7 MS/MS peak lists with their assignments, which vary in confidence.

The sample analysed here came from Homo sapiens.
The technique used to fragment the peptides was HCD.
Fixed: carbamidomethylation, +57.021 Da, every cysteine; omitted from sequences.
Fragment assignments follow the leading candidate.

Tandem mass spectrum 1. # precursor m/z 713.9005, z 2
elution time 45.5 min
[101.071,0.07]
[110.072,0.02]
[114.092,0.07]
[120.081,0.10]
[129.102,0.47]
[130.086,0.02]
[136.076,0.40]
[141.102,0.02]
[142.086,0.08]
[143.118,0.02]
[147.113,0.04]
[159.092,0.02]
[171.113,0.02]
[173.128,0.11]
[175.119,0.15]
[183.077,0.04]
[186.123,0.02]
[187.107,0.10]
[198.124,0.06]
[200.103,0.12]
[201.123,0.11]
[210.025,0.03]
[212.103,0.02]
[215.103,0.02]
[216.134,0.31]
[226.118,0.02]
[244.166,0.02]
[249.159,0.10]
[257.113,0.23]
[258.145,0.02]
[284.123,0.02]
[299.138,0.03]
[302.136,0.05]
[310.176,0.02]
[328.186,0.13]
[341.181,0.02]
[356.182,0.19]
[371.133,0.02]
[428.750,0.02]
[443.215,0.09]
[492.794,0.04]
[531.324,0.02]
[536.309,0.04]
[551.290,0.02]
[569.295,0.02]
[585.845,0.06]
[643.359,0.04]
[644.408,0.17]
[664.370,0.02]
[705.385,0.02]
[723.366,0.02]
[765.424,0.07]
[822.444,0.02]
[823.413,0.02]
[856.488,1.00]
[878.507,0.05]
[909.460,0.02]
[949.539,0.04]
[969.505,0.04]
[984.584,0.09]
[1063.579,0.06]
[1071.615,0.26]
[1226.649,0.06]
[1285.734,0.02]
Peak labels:
- 175.119: y1 +R
- 531.324: y5
- 644.408: y6 +L
- 856.488: y8 +PD
- 428.750: y8^2
- 984.584: y9 +K
- 492.794: y9^2
- 1071.615: y10 +S
- 536.309: y10^2
- 585.845: y11^2 +V
- 643.359: y12^2 +D
- 142.086: b1 +[Acetyl]-V
- 257.113: b2 +D
- 356.182: b3 +V
- 443.215: b4 +S
- 114.092: a1
- 328.186: a3
- 705.385: parent-NH3^2
- 187.107: int. VS
- 198.124: int. SK-H2O
- 215.103: int. DV
- 216.134: int. SK
- 284.123: int. DVS-H2O
- 302.136: int. DVS
- 341.181: int. KPD
- 569.295: int. PDLTAA
Hits:
1) [Acetyl]-VDVSKPDLTAALR	99%
PTMs: acetylation on the N-terminus
Calculated mass: 1425.7827 Da
Observed mass: 1425.786 Da

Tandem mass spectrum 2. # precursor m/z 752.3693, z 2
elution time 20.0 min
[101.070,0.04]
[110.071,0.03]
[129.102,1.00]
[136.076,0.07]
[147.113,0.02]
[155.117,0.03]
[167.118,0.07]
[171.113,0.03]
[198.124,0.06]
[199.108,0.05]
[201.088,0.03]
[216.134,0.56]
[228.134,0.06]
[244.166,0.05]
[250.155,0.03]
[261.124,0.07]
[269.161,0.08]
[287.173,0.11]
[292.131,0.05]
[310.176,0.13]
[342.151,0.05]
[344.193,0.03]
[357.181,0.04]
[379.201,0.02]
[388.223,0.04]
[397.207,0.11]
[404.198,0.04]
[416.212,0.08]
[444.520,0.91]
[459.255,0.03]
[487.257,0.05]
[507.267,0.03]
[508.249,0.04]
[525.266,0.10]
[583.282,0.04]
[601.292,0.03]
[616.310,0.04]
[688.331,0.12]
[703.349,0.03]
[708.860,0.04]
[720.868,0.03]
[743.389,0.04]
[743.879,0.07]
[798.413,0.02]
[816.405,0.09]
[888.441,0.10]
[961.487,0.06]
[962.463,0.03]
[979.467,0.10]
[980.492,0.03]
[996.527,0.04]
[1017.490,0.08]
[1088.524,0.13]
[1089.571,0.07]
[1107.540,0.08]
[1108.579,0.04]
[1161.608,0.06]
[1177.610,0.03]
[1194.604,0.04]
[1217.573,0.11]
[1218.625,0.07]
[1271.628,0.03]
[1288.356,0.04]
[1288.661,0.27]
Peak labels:
- 310.176: y2 +KY
- 397.207: y3 +S
- 525.266: y4 +Q
- 688.331: y5 +Y
- 888.441: y7 +SL
- 1017.490: y8 +E
- 1088.524: y9 +A
- 1217.573: y10 +E
- 708.860: y12^2 +KA
- 216.134: b2 +SK
- 287.173: b3 +A
- 416.212: b4 +E
- 487.257: b5 +A
- 816.405: b8 +ESL
- 979.467: b9 +Y
- 1107.540: b10 +Q
- 379.201: y3-H2O
- 508.249: y4-NH3
- 198.124: b2-H2O
- 199.108: b2-NH3
- 269.161: b3-H2O
- 798.413: b8-H2O
- 962.463: b9-NH3
- 459.255: a5
- 344.193: int. QSK
- 101.070: Imm-Q
- 136.076: Imm-Y
Hits:
1) SKAEAESLYQSKY	99%
PTMs: none
Calculated mass: 1502.7253 Da
Observed mass: 1502.724 Da

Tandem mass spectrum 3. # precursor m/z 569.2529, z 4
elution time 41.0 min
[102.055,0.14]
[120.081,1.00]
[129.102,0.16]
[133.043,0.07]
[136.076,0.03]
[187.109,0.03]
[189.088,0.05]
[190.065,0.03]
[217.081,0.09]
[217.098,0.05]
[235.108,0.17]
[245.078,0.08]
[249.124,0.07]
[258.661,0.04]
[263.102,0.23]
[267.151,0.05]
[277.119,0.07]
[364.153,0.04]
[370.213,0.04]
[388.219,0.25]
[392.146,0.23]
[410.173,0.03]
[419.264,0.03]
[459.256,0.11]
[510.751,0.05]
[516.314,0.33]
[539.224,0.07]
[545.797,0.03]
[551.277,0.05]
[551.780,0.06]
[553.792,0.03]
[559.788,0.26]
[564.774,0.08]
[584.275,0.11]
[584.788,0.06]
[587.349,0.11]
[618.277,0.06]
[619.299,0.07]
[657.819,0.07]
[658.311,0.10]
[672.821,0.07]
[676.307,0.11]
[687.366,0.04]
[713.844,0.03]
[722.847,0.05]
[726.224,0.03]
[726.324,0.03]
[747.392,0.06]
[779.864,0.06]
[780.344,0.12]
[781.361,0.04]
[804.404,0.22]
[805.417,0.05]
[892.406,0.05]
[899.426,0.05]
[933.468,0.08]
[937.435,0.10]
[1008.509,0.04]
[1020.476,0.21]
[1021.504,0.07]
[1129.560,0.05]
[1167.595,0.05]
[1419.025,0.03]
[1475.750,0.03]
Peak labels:
- 419.264: y4
- 516.314: y5 +P
- 258.661: y5^2
- 587.349: y6 +A
- 747.392: y7 +C
- 804.404: y8 +G
- 1020.476: y10 +SE
- 510.751: y10^2
- 584.275: y11^2 +F
- 657.819: y12^2 +F
- 129.102: y1-H2O
- 364.153: int. FSE
- 392.146: int. FDE
- 102.055: Imm-E
- 120.081: Imm-F
- 133.043: Imm-C(cam)
Hits:
1) NHCRFDEFFSEGCAPGSKK as its M+1 isotope	90%
PTMs: only the fixed ones
Calculated mass: 2271.9790 Da
Observed mass: 2272.982 Da (M+1 peak)

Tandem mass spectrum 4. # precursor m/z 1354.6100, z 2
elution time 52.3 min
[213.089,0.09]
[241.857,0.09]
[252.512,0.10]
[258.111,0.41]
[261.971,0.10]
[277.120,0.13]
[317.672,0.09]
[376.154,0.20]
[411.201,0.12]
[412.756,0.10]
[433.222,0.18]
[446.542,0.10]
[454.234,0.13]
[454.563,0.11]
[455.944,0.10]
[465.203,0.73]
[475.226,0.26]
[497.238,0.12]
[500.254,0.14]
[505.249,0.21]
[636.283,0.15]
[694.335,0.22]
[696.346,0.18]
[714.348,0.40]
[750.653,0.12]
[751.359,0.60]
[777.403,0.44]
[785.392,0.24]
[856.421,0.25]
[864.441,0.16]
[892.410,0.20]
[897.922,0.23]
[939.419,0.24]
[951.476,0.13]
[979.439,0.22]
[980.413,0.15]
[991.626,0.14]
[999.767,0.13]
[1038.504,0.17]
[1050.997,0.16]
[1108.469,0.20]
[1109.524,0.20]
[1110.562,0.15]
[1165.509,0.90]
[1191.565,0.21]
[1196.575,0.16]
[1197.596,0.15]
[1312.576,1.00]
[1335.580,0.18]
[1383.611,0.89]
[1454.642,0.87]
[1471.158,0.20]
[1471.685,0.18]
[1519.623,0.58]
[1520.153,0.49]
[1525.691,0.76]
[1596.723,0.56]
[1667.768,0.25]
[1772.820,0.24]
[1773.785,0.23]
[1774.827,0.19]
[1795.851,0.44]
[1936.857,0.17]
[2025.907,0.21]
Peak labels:
- 505.249: y4
- 636.283: y5 +M
- 892.410: y8 +AGQ
- 979.439: y9 +S
- 1108.469: y10 +E
- 1165.509: y11 +G
- 1312.576: y12 +F
- 1383.611: y13 +A
- 1454.642: y14 +A
- 1525.691: y15 +A
- 1596.723: y16 +A
- 1667.768: y17 +A
- 1795.851: y19 +GA
- 1936.857: y21-NH3
- 856.421: b19-H2O^2
- 258.111: int. GEA
Hits:
1) [Acetyl]-ERGEAVAASGAAAAAAFGESAGQMSNER	90%
PTMs: acetylation on the N-terminus
Calculated mass: 2707.2256 Da
Observed mass: 2707.205 Da

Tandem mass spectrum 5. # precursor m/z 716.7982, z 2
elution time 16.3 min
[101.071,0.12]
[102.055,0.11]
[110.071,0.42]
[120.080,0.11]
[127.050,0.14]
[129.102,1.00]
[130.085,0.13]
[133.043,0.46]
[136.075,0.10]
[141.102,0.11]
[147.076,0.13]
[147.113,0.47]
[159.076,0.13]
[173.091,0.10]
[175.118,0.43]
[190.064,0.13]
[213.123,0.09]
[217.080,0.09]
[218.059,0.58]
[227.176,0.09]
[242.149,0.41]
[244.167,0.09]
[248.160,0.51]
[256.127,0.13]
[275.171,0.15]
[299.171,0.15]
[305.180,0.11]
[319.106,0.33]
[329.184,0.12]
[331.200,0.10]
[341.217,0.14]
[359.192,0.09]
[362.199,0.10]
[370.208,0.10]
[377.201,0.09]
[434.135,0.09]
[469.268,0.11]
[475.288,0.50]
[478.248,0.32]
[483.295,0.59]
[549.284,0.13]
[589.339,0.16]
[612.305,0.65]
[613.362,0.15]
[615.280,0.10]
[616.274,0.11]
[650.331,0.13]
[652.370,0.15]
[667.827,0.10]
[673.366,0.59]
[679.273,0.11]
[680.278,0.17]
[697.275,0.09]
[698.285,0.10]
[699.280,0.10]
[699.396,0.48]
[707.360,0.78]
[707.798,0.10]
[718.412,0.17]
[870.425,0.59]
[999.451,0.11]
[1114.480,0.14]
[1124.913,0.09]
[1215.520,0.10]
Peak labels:
- 147.113: y1 +K
- 248.160: y2 +T
- 377.201: y3 +E
- 478.248: y4 +T
- 549.284: y5 +A
- 650.331: y6 +T
- 707.360: y7 +G
- 870.425: y8 +Y
- 999.451: y9 +E
- 1114.480: y10 +D
- 1215.520: y11 +T
- 218.059: b2 +CG
- 319.106: b3 +T
- 434.135: b4 +D
- 129.102: y1-H2O
- 130.085: y1-NH3
- 359.192: y3-H2O
- 133.043: a1
- 190.064: a2
- 707.798: parent-H2O^2
- 102.055: Imm-E
- 136.075: Imm-Y
Hits:
1) CGTDEYGTATETK	99%
PTMs: only the fixed ones
Calculated mass: 1431.5824 Da
Observed mass: 1431.582 Da

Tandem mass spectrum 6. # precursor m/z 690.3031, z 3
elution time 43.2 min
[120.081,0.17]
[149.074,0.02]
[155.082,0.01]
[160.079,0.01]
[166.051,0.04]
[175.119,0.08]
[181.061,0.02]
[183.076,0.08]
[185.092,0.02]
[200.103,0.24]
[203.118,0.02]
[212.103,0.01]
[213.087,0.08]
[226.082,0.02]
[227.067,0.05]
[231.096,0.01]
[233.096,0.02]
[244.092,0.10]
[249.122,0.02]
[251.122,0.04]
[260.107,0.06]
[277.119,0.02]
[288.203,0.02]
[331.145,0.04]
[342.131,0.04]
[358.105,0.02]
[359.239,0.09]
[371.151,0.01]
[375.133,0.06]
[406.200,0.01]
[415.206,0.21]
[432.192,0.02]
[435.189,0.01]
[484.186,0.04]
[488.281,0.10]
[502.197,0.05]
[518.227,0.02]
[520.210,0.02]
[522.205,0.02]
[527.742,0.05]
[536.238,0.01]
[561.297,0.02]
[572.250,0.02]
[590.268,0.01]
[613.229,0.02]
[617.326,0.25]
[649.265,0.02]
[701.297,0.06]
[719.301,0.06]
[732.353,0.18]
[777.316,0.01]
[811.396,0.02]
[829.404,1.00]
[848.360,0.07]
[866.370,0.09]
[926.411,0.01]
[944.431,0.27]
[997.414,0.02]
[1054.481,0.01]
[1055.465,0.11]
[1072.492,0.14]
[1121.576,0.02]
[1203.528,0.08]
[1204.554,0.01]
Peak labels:
- 175.119: y1 +R
- 288.203: y2 +L
- 359.239: y3 +A
- 488.281: y4 +E
- 617.326: y5 +E
- 732.353: y6 +D
- 829.404: y7 +P
- 415.206: y7^2
- 944.431: y8 +D
- 1072.492: y9 +Q
- 1203.528: y10 +M
- 200.103: b2 +AQ
- 331.145: b3 +M
- 432.192: b4 +T
- 719.301: b7 +GTE
- 866.370: b8 +F
- 997.414: b9 +M
- 811.396: y7-H2O
- 406.200: y7-H2O^2
- 926.411: y8-H2O
- 1054.481: y9-H2O
- 1055.465: y9-NH3
- 527.742: y9-H2O^2
- 183.076: b2-NH3
- 572.250: b6-H2O
- 701.297: b7-H2O
- 848.360: b8-H2O
- 185.092: int. DP-CO
- 213.087: int. DP
- 231.096: int. TE
- 233.096: int. MT
- 244.092: int. QD
- 249.122: int. EF-CO
- 260.107: int. QM
- 277.119: int. EF
- 342.131: int. PDE
- 375.133: int. MQD
- 435.189: int. GTEF
- 522.205: int. FMQD
- 120.081: Imm-F
Hits:
1) AQMTGTEFMQDPDEEALR	99%
PTMs: none
Calculated mass: 2067.8878 Da
Observed mass: 2067.887 Da

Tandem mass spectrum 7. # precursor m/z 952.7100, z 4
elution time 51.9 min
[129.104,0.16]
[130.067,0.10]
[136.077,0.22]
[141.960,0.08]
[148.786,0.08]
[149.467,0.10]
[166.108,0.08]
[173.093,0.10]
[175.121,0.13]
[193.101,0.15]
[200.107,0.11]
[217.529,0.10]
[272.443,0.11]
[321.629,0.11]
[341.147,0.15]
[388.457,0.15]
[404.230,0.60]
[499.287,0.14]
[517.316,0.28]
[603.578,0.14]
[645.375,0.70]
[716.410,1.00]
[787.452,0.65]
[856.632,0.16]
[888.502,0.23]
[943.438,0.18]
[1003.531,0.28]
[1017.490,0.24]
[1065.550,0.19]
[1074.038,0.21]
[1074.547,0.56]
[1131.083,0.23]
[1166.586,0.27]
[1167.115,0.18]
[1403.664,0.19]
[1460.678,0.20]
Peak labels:
- 175.121: y1 +R
- 404.230: y3 +TQ
- 517.316: y4 +I
- 645.375: y5 +Q
- 716.410: y6 +A
- 787.452: y7 +A
- 888.502: y8 +T
- 1003.531: y9 +D
- 1131.083: y20^2
- 1166.586: y21^2 +A
- 1460.678: b26^2
- 173.093: int. TA
- 200.107: int. AQ
- 136.077: Imm-Y
Hits:
1) GHDQLAYDGKDYIALN[Deamidated]EDLRSWTAADTAAQITQR	45%
2) GYDQSAYDGKDYIALNEDLRSWTAADTAAQITQR as its M+1 isotope	35%
3) GHDQ[Deamidated]LAYDGKDYIALNEDLRSWTAADTAAQITQR	5%
Observed mass: 3806.811 Da